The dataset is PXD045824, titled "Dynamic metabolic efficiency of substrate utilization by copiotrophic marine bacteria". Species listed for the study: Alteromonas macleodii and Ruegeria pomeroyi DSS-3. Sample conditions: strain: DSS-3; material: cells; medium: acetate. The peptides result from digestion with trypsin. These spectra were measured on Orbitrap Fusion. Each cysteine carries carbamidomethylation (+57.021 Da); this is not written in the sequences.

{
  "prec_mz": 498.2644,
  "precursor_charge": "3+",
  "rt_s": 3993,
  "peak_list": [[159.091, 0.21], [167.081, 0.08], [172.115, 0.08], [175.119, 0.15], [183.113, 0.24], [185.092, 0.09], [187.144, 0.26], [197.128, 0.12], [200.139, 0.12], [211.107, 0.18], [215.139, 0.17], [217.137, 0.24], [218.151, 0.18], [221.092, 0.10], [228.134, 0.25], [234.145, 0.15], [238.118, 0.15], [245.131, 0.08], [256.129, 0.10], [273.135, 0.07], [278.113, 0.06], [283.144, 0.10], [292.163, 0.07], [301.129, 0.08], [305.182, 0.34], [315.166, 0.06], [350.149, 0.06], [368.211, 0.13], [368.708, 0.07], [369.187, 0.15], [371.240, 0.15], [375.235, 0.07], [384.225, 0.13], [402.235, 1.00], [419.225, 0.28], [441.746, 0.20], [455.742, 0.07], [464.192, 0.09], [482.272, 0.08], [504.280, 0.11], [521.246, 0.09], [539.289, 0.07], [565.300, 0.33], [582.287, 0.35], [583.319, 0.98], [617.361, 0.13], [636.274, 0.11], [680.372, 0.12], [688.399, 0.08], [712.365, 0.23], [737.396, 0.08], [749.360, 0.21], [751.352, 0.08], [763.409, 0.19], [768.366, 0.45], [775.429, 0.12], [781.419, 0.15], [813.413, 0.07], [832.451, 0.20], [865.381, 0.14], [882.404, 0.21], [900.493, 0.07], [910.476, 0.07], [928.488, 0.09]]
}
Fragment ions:
218.151 → y2+
305.182 → y3+
402.235 → y4+
565.300 → y5+
712.365 → y6+
813.413 → y7+
455.742 → y8++
215.139 → b2+
371.240 → b3+
583.319 → b5+
292.163 → b5++
680.372 → b6+
781.419 → b7+
928.488 → b8+
200.139 → y2-H2O+
384.225 → y4-H2O+
197.128 → b2-H2O+
763.409 → b7-H2O+
187.144 → a2+
900.493 → a8+
167.081 → internal PS-H2O
185.092 → internal PS
238.118 → internal PSA-H2O
256.129 → internal PSA
369.187 → internal RPD
482.272 → internal LRPD
Match: TLRPDPTFYPSAK
Match confidence: 0.99
Calculated monoisotopic mass: 1491.7722 Da
Mass error: -0.5 ppm
Share of listed intensity explained: 50%
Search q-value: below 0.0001
Source protein: Methanethiol oxidase (SPO1643, Q5LSX1)
Position in protein: 2-14
Species: Ruegeria pomeroyi
Neutral mass: 1491.771 Da
Residues whose order the peaks leave open: T1-L2, P4-D5, A12-K13